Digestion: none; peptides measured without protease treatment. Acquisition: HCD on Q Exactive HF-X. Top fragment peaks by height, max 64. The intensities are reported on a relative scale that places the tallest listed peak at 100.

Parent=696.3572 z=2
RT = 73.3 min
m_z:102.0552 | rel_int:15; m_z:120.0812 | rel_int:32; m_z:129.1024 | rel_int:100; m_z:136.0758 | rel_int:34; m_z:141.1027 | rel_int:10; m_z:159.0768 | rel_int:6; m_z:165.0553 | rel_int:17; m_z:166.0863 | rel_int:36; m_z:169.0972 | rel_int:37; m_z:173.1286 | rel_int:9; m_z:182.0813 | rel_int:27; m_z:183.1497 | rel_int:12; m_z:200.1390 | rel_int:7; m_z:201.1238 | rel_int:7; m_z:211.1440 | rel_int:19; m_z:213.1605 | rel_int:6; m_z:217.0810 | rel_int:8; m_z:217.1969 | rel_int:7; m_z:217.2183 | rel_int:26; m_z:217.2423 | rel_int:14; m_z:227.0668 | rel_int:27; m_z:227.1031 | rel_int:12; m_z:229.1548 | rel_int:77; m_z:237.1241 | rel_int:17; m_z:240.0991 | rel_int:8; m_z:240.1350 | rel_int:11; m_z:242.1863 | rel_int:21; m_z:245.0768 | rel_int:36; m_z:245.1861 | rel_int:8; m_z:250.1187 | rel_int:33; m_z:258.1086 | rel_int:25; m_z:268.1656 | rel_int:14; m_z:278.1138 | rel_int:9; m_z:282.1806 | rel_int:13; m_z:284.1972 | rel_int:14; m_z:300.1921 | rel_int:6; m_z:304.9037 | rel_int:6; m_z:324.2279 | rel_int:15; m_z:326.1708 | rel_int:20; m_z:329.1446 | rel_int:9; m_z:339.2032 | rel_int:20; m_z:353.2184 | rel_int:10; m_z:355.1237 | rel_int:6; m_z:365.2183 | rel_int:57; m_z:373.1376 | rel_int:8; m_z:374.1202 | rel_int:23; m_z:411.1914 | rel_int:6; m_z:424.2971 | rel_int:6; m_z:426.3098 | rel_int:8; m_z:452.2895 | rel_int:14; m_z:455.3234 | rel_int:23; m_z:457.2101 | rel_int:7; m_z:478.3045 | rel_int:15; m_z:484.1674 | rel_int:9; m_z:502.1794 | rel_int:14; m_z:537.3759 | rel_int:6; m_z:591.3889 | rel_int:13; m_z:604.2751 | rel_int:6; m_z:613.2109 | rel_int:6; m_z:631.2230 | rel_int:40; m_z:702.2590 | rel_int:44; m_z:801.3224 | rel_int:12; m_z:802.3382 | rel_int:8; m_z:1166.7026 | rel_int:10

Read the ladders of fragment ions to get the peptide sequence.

The precursor sits at m/z 696.3572 with charge 2+, so the neutral mass is 1390.700 Da.

Reading from the C-terminal end, the y series starts at water plus a proton (19.018):
y1 166.0863: +147.0685 = F
y2 237.1241: +71.0378 = A
y3 365.2183: +128.0942 = K
y4 478.3045: +113.0862 = L/I
y5 591.3889: +113.0844 = L/I
From the last y ion to the whole peptide (MH+): 800.32 = an unread stretch

b series, N-terminal end first, starting from the mass of a proton (1.007):
b2 245.0768: +244.0695 = a gap, perhaps D + E, or M(+15.99) + P
b3 374.1202: +129.0434 = E
b4 502.1794: +128.0592 = Q
b5 631.2230: +129.0436 = E
b6 702.2590: +71.0360 = A
b7 801.3224: +99.0634 = V

Sequence with mass gaps: <244.0695>EQEAVLLKAF. L stands for leucine or isoleucine, which have the same mass.

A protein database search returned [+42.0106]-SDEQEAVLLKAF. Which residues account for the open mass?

- [+42.0106]-SD: calculated 244.070, observed 244.0695
The peptide's calculated mass is 1390.698 Da.

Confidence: 99%
Labelled peaks: 102.06 is a1, 120.08 is imm. F, 166.09 is y1, 217.08 is a2, 227.07 is b2-H2O, 237.12 is y2, 245.08 is b2, 284.20 is internal AVL, 329.14 is internal QEA, 355.12 is internal DEQ-H2O, 365.22 is y3, 373.14 is internal DEQ, 374.12 is b3, 426.31 is internal LLKA, 478.30 is y4, 484.17 is b4-H2O, 502.18 is b4, 591.39 is y5, 613.21 is b5-H2O, 631.22 is b5, 702.26 is b6, 801.32 is b7